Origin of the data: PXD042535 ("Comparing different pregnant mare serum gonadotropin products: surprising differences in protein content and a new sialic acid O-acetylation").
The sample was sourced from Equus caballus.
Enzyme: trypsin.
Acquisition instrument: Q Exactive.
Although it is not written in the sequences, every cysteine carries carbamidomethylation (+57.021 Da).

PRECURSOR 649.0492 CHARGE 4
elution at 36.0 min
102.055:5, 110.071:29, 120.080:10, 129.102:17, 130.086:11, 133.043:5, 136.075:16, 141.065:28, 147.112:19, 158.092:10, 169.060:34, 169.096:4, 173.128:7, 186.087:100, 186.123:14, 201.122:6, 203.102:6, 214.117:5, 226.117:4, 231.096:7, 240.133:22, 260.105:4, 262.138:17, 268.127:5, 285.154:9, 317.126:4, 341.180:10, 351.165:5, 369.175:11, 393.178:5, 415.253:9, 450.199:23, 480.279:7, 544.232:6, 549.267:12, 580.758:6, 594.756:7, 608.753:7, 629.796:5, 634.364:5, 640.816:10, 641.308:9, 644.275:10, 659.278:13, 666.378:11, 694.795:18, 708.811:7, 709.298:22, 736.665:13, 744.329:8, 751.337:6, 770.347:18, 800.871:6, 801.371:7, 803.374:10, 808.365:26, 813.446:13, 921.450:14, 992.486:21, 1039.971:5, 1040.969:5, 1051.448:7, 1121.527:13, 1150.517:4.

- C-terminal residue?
  Lysine (K)

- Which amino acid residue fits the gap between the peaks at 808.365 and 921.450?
  Between the peaks lies a gap of 113.085, matching leucine or isoleucine (L/I), for which the residue mass is 113.084.

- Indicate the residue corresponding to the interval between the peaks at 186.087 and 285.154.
  The gap amounts to 99.067; the matching residue is valine (V) at residue mass 99.068.

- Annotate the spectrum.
  147.11: y1 +K
262.14: y2 +D
393.18: y3 +M
450.20: y4 +G
549.27: y5 +V
709.30: y6 +C
808.37: y7 +V
921.45: y8 +I
992.49: y9 +A
1121.53: y10 +E
629.80: y11^2 +H
1039.97: y17^2
736.67: y18^3 +E
770.35: y19^3 +T
803.37: y20^3 +V
186.09: b2 +AN
285.15: b3 +V
129.10: y1-18
130.09: y1-17
169.06: b2-17
268.13: b3-17
369.18: b4-17
158.09: a2
173.13: internal VT-28
186.12: internal NV-28
201.12: internal VT
203.10: internal TE-28
214.12: internal NV
231.10: internal TE
260.11: internal QM
317.13: internal CVG
102.06: imm. E
110.07: imm. H
120.08: imm. F
133.04: imm. C(cam)

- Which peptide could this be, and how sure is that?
  ANVTEEQMREFHEAIVCVGMDK
Estimated confidence: very strong